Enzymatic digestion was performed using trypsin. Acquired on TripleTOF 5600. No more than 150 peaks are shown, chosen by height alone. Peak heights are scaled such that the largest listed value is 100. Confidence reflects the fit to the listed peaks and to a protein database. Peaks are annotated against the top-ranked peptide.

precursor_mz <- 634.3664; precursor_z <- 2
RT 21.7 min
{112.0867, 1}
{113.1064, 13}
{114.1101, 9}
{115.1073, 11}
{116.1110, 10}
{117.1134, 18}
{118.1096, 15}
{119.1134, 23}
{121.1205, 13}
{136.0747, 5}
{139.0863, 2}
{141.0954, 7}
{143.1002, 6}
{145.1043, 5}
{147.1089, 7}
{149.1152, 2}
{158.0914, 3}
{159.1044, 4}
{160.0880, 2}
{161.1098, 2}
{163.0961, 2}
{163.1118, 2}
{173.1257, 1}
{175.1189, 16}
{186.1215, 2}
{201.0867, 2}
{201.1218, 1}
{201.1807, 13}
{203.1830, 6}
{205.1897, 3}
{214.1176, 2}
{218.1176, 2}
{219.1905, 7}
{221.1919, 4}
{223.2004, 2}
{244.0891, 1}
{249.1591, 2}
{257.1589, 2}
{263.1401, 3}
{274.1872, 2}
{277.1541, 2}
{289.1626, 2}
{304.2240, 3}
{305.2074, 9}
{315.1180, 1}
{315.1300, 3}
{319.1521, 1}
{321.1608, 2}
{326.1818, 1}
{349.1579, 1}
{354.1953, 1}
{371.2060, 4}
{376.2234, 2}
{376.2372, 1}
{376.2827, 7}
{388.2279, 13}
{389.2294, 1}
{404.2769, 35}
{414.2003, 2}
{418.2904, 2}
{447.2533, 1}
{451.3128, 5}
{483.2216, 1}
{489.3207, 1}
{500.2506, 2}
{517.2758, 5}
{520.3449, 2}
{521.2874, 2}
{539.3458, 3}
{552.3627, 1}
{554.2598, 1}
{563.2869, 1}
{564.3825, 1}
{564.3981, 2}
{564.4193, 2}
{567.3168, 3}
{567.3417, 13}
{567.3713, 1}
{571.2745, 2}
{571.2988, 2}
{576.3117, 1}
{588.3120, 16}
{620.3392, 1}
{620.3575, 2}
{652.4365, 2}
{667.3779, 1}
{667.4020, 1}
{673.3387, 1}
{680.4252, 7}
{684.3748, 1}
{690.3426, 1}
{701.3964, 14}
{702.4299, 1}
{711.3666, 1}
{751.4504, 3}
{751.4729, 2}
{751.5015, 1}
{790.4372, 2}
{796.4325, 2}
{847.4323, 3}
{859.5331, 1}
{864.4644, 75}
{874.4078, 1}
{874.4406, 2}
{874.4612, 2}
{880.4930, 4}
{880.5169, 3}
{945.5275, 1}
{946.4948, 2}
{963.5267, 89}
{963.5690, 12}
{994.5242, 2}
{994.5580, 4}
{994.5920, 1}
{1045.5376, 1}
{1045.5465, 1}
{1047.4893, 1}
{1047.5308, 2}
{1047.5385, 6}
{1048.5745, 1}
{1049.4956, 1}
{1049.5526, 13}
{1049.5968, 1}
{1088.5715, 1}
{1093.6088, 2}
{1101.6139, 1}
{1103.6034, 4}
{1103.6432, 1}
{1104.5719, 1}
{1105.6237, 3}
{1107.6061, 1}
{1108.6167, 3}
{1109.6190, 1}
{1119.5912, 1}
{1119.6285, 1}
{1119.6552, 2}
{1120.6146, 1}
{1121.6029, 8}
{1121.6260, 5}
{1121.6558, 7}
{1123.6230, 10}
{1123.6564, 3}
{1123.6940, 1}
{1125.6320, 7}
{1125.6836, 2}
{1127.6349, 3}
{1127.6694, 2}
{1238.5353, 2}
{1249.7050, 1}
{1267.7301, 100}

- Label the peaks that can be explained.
  175.1189  y1
274.1872  y2
388.2279  y3
517.2758  y4
588.3120  y5
701.3964  y6
864.4644  y7
404.2769  b1
567.3417  b2
680.4252  b3
751.4729  b4
880.5169  b5
994.5580  b6
1093.6088  b7
158.0914  y1-NH3
257.1589  y2-NH3
371.2060  y3-NH3
500.2506  y4-NH3
571.2745  y5-NH3
684.3748  y6-NH3
847.4323  y7-NH3
376.2827  a1
539.3458  a2
652.4365  a3
1267.7301  parent
315.1300  int. AEN
414.2003  int. AENV
112.0867  immonium R-NH3
136.0747  immonium Y
113.1064  tag reporter
114.1101  tag reporter
115.1073  tag reporter
116.1110  tag reporter
117.1134  tag reporter
118.1096  tag reporter
119.1134  tag reporter
121.1205  tag reporter
389.2294  y3 iso1

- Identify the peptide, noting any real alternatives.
  (+304.21)-VYIAENVR
Confidence: 99%